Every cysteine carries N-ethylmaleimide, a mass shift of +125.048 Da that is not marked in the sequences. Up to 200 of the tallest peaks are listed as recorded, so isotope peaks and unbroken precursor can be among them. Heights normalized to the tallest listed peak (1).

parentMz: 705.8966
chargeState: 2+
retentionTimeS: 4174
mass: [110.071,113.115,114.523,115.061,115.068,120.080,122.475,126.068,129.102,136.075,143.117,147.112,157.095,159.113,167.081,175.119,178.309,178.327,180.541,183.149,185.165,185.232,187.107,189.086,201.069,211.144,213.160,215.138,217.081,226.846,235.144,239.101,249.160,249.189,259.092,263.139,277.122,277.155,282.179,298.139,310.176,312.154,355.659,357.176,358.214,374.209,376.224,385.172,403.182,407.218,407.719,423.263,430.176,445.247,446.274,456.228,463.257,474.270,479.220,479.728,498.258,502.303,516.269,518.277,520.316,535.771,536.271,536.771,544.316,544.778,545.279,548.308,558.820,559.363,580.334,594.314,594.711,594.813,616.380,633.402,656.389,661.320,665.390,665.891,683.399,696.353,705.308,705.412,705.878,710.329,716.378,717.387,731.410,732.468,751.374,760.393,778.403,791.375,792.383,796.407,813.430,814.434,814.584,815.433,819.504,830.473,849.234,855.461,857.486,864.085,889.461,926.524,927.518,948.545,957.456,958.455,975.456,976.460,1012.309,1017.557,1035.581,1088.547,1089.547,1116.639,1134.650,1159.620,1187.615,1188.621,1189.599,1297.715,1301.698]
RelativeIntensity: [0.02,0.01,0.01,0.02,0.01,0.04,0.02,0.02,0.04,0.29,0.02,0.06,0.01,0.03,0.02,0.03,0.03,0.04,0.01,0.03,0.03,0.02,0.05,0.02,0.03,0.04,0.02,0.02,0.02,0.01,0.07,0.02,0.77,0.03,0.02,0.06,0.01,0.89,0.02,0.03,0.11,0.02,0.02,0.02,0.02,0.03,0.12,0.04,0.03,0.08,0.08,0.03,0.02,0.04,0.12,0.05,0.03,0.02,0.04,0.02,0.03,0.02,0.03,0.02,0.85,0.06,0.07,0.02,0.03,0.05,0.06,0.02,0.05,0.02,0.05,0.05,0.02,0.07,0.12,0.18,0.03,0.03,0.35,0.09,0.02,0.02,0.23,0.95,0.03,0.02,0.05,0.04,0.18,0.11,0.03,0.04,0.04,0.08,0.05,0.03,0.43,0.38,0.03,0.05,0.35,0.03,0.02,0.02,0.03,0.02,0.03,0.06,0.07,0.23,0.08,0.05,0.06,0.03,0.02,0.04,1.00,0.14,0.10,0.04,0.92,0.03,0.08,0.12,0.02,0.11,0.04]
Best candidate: IYVSESVIPIYK, probability 99%
Mods: none
Formula: C68H107N13O19
Calculated monoisotopic mass: 1409.7806 Da
Peak annotations: y_1-H2O 129.102, Y immonium 136.075, y_1 147.112, VS-CO internal 159.113, IP-CO internal 183.149, VI-CO internal 185.165, VS internal 187.107, IP internal 211.144, VI internal 213.160, SE internal 217.081, YV-CO internal 235.144, a_2 249.160, YV internal 263.139, b_2 277.155, y_2 310.176, b_3-H2O 358.214, PIY internal 374.209, b_3 376.224, VSES internal 403.182, y_3 423.263, b_4-H2O 445.247, b_4 463.257, YVSE internal 479.220, y_4-H2O 502.303, y_4 520.316, y_10-H2O++ 558.820, y_5-NH3 616.380, y_5 633.402, b_6-H2O 661.320, y_6 732.468, b_7-H2O 760.393, b_7 778.403, y_7 819.504, y_8 948.545, y_9-H2O 1017.557, y_9 1035.581, y_10-H2O 1116.639, y_10 1134.650, y_11 1297.715
Probable second peptide in the scan: STRPAYDPSLVIPPFNPNK/3 at m/z 705.04, with b_2 189.086, y_6 716.378, b_7 791.375, y_7 813.430, b_9 975.456, b_10 1088.547, b_11 1187.615

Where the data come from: Organisms in this study: Yarrowia lipolytica and Rhodotorula toruloides. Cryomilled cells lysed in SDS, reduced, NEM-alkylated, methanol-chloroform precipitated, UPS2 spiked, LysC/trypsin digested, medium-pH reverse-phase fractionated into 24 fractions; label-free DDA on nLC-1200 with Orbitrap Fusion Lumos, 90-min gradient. Conditions of this sample: strain: IFO0880; material: cells; method: label-free data-dependent acquisition, Orbitrap Fusion Lumos. Proteins were proteolysed with trypsin. These are HCD spectra.